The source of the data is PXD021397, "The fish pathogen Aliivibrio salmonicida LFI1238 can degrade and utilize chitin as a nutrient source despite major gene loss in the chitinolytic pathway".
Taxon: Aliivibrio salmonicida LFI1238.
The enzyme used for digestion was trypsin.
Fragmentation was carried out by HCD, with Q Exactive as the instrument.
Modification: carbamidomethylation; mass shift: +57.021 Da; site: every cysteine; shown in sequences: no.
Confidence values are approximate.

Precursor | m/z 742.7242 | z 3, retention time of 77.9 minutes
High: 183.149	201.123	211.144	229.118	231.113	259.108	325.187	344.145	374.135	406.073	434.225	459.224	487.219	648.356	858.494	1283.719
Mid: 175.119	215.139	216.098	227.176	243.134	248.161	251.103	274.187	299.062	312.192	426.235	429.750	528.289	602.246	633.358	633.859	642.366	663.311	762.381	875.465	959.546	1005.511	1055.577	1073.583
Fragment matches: 248.161 is y2 +TK | 434.225 is y4 +GE | 648.356 is y6 +TI | 858.494 is y8 +PI | 429.750 is y8++ | 959.546 is y9 +T | 1073.583 is y10 +N | 1283.719 is y12 +PL | 642.366 is y12++ | 259.108 is b2 +[Gln->pyro-Glu]-QF | 374.135 is b3 +D | 487.219 is b4 +I | 602.246 is b5 +D | 1055.577 is y10-H2O | 528.289 is y10-H2O++ | 633.358 is y12-H2O++ | 231.113 is a2 | 459.224 is a4 | 183.149 is internal LP-CO | 201.123 is internal DI-CO | 211.144 is internal LP | 215.139 is internal IT | 216.098 is internal NT | 229.118 is internal DI | 312.192 is internal TPI | 325.187 is internal PLN | 344.145 is internal DID | 426.235 is internal PLNT | 633.859 is y12-H2O++ 13C
Peptide call: [Gln->pyro-Glu]-QFDIDLDLPLNTPITIGETK (firm)
Modified residues: cyclisation to pyroglutamate on the N-terminus
Monoisotopic mass: 2225.1467 Da
Error: +1.8 ppm
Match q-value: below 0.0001
Protein match: Sporulation-control protein (VSAL_I0048, B6ENZ8)
Taxon: Aliivibrio salmonicida
Observed mass: 2225.151 Da
Residues the ladder does not order: Q1-F2, L6-L8, P9-L10, P13-I14, T15-I16, G17-E18, T19-K20